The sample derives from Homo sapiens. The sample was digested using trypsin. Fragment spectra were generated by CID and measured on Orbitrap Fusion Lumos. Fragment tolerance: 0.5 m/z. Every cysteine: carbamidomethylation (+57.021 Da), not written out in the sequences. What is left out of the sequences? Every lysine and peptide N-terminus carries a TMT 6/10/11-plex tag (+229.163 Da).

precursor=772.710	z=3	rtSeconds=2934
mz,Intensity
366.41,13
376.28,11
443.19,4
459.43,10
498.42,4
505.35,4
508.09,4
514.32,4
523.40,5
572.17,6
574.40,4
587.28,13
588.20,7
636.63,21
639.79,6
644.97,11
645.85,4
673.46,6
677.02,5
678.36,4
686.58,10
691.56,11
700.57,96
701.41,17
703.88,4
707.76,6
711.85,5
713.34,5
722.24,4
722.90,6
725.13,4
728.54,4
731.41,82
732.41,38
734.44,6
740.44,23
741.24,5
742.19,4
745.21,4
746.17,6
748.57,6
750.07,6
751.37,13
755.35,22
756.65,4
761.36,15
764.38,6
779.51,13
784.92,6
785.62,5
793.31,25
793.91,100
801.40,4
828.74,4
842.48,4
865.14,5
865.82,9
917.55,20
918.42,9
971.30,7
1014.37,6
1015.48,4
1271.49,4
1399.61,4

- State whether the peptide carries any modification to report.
  No, none to report.

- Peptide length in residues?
  A total of 16 residues.

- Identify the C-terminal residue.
  K = lysine.

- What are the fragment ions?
  y1 (376.28), y2 (505.35), y4 (731.41), y4++ (366.41), y5 (917.55), y5++ (459.43), y6++ (523.40), y7++ (587.28), b8 (1014.37), b9++ (572.17), b10 (1271.49), b10++ (636.63), b11 (1399.61), b11++ (700.57), b12++ (793.31), y4-H2O (713.34), b11-H2O++ (691.56), y4 isotope (732.41), y5 isotope (918.42)

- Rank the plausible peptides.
  GHTASESDEQQWPEEK (0.99)

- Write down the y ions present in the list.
  y1, y2, y4, y5, y6 and y7.